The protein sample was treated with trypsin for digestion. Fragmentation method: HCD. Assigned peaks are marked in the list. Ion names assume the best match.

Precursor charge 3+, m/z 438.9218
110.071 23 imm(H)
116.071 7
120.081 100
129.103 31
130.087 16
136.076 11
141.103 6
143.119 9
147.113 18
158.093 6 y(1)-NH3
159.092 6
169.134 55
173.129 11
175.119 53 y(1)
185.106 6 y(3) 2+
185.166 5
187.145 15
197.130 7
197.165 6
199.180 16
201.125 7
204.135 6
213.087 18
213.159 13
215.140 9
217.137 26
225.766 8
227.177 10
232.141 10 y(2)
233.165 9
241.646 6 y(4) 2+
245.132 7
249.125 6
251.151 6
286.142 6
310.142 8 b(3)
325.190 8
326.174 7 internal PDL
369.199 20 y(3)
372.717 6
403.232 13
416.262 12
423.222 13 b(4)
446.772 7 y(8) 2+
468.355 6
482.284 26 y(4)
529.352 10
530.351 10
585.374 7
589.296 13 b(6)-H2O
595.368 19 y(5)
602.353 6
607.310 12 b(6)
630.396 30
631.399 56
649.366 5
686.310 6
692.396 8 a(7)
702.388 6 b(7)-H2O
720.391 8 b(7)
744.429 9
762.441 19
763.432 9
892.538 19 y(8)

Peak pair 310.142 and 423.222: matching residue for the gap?
With a residue mass of 113.084, leucine or isoleucine (L/I) matches the gap of 113.080.

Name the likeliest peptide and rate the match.
PPDLPSLLLHGR
Estimated confidence: 99%

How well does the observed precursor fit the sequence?
Theory gives m/z 438.9225; the error is then -1.5 ppm.

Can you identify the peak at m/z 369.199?
Assignment for m/z 369.199: y(3), i.e. the last 3 residues (HGR), charge 1+.

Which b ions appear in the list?
b3, b4, b6 and b7.